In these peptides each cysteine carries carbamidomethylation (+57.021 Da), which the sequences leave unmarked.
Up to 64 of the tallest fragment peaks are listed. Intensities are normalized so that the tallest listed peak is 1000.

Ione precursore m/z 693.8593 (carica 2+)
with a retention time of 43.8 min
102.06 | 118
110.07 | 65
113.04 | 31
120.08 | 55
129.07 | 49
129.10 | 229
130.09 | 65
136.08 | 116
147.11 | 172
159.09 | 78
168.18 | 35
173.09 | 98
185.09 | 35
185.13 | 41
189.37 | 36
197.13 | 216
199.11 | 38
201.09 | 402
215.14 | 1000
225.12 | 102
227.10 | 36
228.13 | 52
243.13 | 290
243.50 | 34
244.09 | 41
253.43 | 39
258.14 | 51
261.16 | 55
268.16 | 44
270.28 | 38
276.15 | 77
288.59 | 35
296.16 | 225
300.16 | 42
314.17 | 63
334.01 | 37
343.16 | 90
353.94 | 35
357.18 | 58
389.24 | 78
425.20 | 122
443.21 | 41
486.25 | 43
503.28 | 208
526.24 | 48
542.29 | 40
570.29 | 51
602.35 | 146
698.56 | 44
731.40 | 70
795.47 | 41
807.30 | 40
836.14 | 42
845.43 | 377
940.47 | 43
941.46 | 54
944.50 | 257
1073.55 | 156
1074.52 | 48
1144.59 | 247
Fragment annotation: 147.11 is y1 +K; 276.15 is y2 +E; 389.24 is y3 +L; 503.28 is y4 +N; 602.35 is y5 +V; 731.40 is y6 +E; 845.43 is y7 +N; 944.50 is y8 +V; 1073.55 is y9 +E; 1144.59 is y10 +A; 243.13 is b2 +EI; 314.17 is b3 +A; 443.21 is b4 +E; 542.29 is b5 +V; 129.10 is y1-H2O; 130.09 is y1-NH3; 258.14 is y2-H2O; 486.25 is y4-NH3; 225.12 is b2-H2O; 296.16 is b3-H2O; 425.20 is b4-H2O; 102.06 is a1; 215.14 is a2; 173.09 is int AE-CO; 185.13 is int IA; 201.09 is int AE; 228.13 is int NL; 244.09 is int NE; 300.16 is int AEV; 343.16 is int EVN; 357.18 is int NLE
Peptide call: EIAEVNEVNLEK
Assignment confidence: confident, 99%
Mods: none; Elemental formula: C59H99N15O23; Precursor mass error: +0.2 ppm; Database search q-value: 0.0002; From protein: Kinetochore-associated protein 1 (Kntc1, Q8C3Y4); Position in protein: 1802-1813; Species: Mus musculus; Residues the ladder does not order: E1-I2

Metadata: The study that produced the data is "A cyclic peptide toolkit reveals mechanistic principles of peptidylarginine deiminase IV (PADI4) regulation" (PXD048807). The biological material was derived from Mus musculus. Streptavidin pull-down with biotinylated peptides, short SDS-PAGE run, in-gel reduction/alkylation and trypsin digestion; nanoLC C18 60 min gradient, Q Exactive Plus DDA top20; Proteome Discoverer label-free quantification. Sample conditions: strain: E14 mouse embryonic stem cells; material: cell lysate; genotype: stable expression of human PADI4; extract: cyclic peptide pull-down. For digestion, trypsin was used. Fragmentation used: HCD.